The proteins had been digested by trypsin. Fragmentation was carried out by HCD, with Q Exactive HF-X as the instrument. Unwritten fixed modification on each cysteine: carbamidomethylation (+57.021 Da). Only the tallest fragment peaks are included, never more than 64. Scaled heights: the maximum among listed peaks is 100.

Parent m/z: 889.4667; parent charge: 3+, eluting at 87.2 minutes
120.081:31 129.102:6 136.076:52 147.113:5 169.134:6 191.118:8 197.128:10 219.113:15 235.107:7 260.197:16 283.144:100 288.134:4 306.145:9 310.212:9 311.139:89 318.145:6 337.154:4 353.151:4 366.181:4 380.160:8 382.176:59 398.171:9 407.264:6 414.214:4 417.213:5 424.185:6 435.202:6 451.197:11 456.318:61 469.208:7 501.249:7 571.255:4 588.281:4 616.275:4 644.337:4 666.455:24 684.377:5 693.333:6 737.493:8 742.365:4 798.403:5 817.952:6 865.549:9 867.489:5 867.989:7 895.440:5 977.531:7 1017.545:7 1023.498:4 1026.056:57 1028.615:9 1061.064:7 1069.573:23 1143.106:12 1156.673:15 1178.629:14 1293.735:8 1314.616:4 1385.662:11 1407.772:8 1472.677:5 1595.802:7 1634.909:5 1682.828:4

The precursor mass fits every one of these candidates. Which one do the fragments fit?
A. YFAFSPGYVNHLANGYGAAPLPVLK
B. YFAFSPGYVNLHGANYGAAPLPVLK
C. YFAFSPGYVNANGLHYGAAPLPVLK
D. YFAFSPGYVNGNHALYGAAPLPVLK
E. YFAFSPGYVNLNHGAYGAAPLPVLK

Answer: E
b and y ions with a match: 18 for A, 19 for B, 18 for C, 18 for D and 21 for E.

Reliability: 99%
Marked peaks: imm(F) at 120.081, y1-H2O at 129.102, imm(Y) at 136.076, y1 at 147.113, int. PV-CO at 169.134, int. FA-CO at 191.118, int. PV at 197.128, int. FA at 219.113, int. FS at 235.107, y2 at 260.197, a2 at 283.144, int. AFS-H2O at 288.134, int. AFS at 306.145, int. LPV at 310.212, b2 at 311.139, int. PGY at 318.145, int. FAF at 366.181, b3 at 382.176, int. PLPV at 407.264, int. PGYV at 417.213, y4 at 456.318, a5 at 588.281, b5 at 616.275, int. PGYVNL at 644.337, y6 at 666.455, y7 at 737.493, y16^2 at 817.952, y9 at 865.549, y17^2 at 867.489, y17^2 isotope at 867.989, y19^2 at 977.531, y20-NH3^2 at 1017.545, y20^2 at 1026.056, y10 at 1028.615, y21-NH3^2 at 1061.064, y21^2 at 1069.573, y22^2 at 1143.106, y12 at 1156.673, y23^2 at 1178.629, y13 at 1293.735, y14 at 1407.772, y16 at 1634.909